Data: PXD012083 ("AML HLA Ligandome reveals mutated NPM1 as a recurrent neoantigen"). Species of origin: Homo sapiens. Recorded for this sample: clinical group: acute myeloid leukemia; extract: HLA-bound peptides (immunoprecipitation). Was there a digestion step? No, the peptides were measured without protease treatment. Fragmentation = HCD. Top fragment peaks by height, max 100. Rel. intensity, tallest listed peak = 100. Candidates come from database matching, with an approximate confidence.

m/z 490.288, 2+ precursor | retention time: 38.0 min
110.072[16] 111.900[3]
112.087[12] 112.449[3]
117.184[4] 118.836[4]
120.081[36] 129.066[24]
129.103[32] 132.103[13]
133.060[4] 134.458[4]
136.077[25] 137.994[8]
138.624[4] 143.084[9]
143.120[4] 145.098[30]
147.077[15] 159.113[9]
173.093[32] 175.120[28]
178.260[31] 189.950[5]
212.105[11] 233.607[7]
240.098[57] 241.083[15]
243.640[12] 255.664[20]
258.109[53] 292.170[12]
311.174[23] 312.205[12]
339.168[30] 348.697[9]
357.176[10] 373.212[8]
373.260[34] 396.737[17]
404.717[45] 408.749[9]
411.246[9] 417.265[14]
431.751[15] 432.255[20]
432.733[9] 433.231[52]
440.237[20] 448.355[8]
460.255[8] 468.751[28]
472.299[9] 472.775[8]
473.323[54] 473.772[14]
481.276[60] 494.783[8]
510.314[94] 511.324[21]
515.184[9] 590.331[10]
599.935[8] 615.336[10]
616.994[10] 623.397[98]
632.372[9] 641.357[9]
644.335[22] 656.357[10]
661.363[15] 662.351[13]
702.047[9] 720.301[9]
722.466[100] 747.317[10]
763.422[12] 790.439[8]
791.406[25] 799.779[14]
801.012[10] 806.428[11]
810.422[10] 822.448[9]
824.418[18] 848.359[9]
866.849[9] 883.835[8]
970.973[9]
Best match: EQVLHRVV (near certain)
Mods: none | Formula: C43H74N14O12 | Matched intensity: 38% | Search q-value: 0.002 | Protein: E3 ubiquitin-protein ligase RNF10 (RNF10, Q8N5U6) | Protein positions: 338-345 | Observed mass: 978.561 Da | Residues the ladder does not order: E1-Q2
Explained peaks: 722.466: y6; 623.397: y5; 510.314: y4; 481.276: parent-H2O++; 240.098: b2-H2O; 258.109: b2; 373.260: y3; 339.168: b3-H2O; 255.664: y4++; 110.072: immonium H; 241.083: b2-NH3; 431.751: b7++; 763.422: b6; 312.205: y5++; 112.087: immonium R-NH3; 357.176: b3; 373.212: b6-H2O++